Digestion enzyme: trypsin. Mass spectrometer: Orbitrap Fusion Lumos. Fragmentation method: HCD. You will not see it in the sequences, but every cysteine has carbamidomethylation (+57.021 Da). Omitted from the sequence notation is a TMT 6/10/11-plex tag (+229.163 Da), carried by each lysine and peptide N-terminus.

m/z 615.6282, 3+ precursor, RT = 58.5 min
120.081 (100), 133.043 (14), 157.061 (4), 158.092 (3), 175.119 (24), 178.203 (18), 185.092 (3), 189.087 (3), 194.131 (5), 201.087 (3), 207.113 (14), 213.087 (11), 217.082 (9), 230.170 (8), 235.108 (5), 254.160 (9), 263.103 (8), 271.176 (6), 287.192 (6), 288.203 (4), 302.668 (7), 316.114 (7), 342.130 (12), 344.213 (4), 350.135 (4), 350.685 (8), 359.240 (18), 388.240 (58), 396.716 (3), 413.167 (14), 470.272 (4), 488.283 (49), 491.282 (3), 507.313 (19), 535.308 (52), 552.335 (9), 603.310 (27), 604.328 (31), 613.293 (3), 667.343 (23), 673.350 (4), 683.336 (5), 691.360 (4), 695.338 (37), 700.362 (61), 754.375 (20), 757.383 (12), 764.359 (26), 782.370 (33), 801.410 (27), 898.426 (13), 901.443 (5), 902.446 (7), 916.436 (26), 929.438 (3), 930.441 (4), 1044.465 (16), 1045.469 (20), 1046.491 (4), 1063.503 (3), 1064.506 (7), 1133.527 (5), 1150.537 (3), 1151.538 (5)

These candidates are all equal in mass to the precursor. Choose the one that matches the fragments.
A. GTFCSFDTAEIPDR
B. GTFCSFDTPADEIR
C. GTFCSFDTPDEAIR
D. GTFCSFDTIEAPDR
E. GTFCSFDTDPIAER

Choose C, GTFCSFDTPDEAIR.

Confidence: 99%
Fragment assignments: 120.08 (imm F), 700.36 (y6), 388.24 (b2), 535.31 (b3), 488.28 (y4), 695.34 (b4), 782.37 (b5), 603.31 (y5), 801.41 (y7), 764.36 (b5-H2O), 916.44 (y8), 175.12 (y1), 667.34 (a4), 754.38 (a5), 1045.47 (b7 iso1), 507.31 (a3), 359.24 (y3), 1044.47 (b7), 207.11 (internal SF-CO), 413.17 (internal PDEA), 133.04 (imm C(cam)), 898.43 (y8-H2O), 342.13 (internal PDE), 213.09 (internal PD), 217.08 (internal DT), 350.69 (y6^2), 230.17 (intact tag), 263.10 (internal FD), 316.11 (internal DEA), 287.19 (b1), 271.18 (y2-NH3), 235.11 (internal SF), 901.44 (a6), 683.34 (y6-NH3), 470.27 (y4-H2O), 288.20 (y2), 350.14 (internal SFD), 930.44 (b6 iso1), 929.44 (b6), 158.09 (y1-NH3), 1063.50 (y9), 185.09 (internal PD-CO), 189.09 (internal DT-CO), 1150.54 (y10), 201.09 (internal EA)